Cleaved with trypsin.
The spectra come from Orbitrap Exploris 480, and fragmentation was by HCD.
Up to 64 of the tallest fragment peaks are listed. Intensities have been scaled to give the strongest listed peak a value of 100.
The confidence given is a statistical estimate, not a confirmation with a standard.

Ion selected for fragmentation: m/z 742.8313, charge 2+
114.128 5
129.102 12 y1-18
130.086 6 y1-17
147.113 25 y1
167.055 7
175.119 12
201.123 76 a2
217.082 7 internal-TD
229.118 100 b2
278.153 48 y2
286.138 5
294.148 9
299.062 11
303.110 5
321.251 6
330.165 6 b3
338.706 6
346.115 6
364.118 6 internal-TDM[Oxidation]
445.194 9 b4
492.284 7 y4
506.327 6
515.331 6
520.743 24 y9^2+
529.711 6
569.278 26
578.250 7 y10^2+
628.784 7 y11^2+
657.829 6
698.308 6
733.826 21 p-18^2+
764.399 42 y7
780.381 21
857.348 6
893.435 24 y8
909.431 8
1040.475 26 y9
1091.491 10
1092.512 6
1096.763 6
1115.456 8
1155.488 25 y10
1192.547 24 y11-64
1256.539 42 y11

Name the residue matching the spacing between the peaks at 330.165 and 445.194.
gap=115.029; residue=aspartate (D); residue mass=115.027

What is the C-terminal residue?
It is lysine (K).

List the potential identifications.
1. VETDM[Oxidation]ESGQTIMK (confident, 99%)

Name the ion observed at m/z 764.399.
That peak, m/z 764.399, is y7: the last 7 residues (SGQTIMK), charge 1+.

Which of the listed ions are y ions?
y1, y2, y4, y7, y8, y9, y10 and y11.

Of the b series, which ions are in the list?
b2, b3 and b4.